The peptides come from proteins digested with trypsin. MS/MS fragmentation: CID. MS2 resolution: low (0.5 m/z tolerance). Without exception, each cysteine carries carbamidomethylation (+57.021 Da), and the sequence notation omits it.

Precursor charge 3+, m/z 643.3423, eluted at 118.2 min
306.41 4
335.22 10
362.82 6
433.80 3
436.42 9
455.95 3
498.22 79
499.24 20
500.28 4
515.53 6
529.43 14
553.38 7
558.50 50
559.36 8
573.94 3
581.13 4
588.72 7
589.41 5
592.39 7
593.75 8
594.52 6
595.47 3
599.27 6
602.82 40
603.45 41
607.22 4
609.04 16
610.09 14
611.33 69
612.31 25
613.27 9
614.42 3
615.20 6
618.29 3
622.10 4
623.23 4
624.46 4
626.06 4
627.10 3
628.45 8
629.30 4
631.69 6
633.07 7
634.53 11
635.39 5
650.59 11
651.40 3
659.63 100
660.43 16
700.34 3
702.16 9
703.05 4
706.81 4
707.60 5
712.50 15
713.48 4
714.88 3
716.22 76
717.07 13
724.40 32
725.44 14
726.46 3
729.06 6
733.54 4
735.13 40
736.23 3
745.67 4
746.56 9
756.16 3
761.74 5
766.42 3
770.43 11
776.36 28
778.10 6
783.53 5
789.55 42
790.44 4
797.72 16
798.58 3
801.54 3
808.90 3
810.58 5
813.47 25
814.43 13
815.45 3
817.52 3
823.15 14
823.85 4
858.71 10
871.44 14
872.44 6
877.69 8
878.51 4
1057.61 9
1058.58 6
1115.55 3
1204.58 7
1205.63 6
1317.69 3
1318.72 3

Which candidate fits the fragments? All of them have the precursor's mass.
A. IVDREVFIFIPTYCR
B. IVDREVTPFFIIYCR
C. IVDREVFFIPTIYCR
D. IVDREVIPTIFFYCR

IVDREVTPFFIIYCR (B). Ion types: b and y; matched: 11 for A, 25 for B, 14 for C and 9 for D.

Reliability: 99%
Identified fragments: y2 335.22 | y6 2+ 436.42 | b8 2+ 455.95 | y3 498.22 | y3 isotope 499.24 | b9 2+ 529.43 | y8 2+ 558.50 | b10 2+ 602.82 | y9 2+ 609.04 | y4 611.33 | y4 isotope 612.31 | b11-H2O 2+ 650.59 | b11 2+ 659.63 | b6 712.50 | b6 isotope 713.48 | b12 2+ 716.22 | y5 724.40 | y5 isotope 725.44 | b13 2+ 797.72 | b7 813.47 | b7 isotope 814.43 | y13 2+ 858.71 | y6 871.44 | y6 isotope 872.44 | b14 2+ 877.69 | b9 1057.61 | b9 isotope 1058.58 | y8 1115.55 | b10 1204.58 | b10 isotope 1205.63 | b11 1317.69 | b11 isotope 1318.72